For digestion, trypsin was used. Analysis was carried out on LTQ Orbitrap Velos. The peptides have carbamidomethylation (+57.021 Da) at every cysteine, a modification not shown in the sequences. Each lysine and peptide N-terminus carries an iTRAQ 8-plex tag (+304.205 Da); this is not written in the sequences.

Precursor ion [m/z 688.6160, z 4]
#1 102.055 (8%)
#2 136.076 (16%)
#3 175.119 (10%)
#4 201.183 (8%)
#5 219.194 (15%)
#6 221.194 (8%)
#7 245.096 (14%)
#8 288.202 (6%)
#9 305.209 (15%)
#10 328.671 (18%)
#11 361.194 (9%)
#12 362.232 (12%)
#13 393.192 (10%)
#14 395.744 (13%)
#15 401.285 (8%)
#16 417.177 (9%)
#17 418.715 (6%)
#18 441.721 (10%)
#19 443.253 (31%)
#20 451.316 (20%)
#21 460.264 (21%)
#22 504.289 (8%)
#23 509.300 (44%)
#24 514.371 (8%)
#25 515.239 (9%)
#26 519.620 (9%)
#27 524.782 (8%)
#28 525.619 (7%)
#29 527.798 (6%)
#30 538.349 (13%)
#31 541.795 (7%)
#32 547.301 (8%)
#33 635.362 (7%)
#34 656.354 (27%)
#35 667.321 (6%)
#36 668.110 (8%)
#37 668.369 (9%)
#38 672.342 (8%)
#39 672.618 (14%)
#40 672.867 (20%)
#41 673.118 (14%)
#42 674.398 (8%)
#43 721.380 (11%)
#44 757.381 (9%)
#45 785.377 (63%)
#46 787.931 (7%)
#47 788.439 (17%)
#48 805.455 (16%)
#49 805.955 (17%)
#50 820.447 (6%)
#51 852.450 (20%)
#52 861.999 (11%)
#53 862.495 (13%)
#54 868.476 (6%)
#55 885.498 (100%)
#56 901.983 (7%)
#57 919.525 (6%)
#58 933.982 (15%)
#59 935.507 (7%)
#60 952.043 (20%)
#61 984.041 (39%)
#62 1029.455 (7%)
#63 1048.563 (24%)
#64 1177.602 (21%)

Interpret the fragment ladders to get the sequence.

The precursor ion at m/z 688.6160 carries charge 4+, so its neutral mass is 2750.435 Da.

y fragments, read from the C-terminus, starting with one water and one proton (19.018):
y1 175.119: +156.101 = R
y2 288.202: +113.083 = L/I
y3 401.285: +113.083 = L/I
y4 514.371: +113.086 = L/I
y5 674.398: +160.027 = C(+57.02)
y6 788.439: +114.041 = N
y7 885.498: +97.059 = P
y8 1048.563: +163.065 = Y
y9 1177.602: +129.039 = E
MH+ minus the last y ion: 1573.84 = an unread stretch

b ladder, starting at 1.007 for a proton, read from the N-terminus:
b1 362.232: +361.225 = G with the terminal +304.21
b2 509.300: +147.068 = F
b4 785.377: +276.077 = possibly E + M(+15.99)
b6 1029.455: +244.078 = possibly D + E, or M(+15.99) + P

Across the two ladders, b 1029.455 to the complement of y 1177.602: 545.39 = possibly K(+304.21) + L/I

The steps fix GF[276.077 Da][244.078 Da][545.39 Da]EYPNCLLLR, where a mass stands for residues that they leave open. Leu and Ile weigh the same, so both are written L.

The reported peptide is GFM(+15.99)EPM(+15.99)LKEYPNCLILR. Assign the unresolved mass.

Gap 276.077 -> M(+15.99)E (276.078)
Gap 244.078 -> PM(+15.99) (244.088)
Gap 545.39 -> LK(+304.21) (545.384)
The peptide's calculated mass is 2750.442 Da.

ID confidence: 99%
Explained peaks: 102.055 is immonium E, 136.076 is immonium Y, 175.119 is y1, 245.096 is internal PM(+15.99), 288.202 is y2, 362.232 is b1, 401.285 is y3, 443.253 is y7(2+), 509.300 is b2, 514.371 is y4, 524.782 is y8(2+), 656.354 is y13(3+), 672.618 is prec-CH4SO(4+), 672.867 is prec-CH4SO(4+) isotope, 673.118 is prec-CH4SO(4+) 2nd isotope, 674.398 is y5, 721.380 is b4-CH4SO, 757.381 is a4, 785.377 is b4, 787.931 is b8(2+), 788.439 is y6, 805.455 is y10(2+), 805.955 is y10(2+) isotope, 852.450 is b9(2+), 861.999 is y11(2+), 862.495 is y11(2+) isotope, 868.476 is y7-NH3, 885.498 is y7, 919.525 is internal PM(+15.99)LKE, 933.982 is b10(2+), 935.507 is y12(2+), 952.043 is y13-CH4SO(2+), 984.041 is y13(2+), 1029.455 is b6, 1048.563 is y8, 1177.602 is y9